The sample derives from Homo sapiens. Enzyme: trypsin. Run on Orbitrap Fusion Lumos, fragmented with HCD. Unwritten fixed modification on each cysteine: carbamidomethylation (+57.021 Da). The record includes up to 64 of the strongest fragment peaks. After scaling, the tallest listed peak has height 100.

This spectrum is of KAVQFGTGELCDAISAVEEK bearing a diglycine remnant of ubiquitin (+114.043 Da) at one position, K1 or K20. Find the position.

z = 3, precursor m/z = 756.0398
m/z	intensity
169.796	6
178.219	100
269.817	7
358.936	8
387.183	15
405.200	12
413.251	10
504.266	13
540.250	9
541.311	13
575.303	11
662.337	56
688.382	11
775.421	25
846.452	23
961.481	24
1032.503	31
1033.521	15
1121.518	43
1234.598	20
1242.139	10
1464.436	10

Modified at K1: K[+114.0429]AVQFGTGELCDAISAVEEK. y6 at 662.337, b9 at 1032.503 and y10 at 1121.518 will fit K1 but will not fit K20.

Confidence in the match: very strong
What each peak is: 387.183 y3-H2O, 405.200 y3, 413.251 b3, 504.266 y4, 541.311 b4, 575.303 y5, 662.337 y6, 688.382 b5, 775.421 y7, 846.452 b7, 961.481 y9, 1032.503 b9, 1121.518 y10, 1234.598 y11